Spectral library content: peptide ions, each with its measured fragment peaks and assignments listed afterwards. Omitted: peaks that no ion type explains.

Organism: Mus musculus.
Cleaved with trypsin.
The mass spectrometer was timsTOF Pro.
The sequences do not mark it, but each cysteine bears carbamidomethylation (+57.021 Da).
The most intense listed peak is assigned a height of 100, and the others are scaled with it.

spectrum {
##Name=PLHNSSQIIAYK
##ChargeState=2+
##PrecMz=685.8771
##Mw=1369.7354
 ProductMz    rel_int      label
   348.197        7.3        b3+
   381.209        7.1        y3+
   444.243        5.9    b4-H2O+
   494.290        4.6        y4+
   531.264        6.9    b5-H2O+
   580.804        6.5      y10++
   676.877        4.1 precursor-H2O++
   677.365        7.6 precursor-NH3++
   764.363       17.6        b7+
   859.435        4.2    b8-H2O+
   877.451        7.9        b8+
  1023.564        4.8        y9+
  1061.564        6.6       b10+
  1160.625       22.1       y10+
  1370.731      100.0 precursor+
}
Certainty: 99%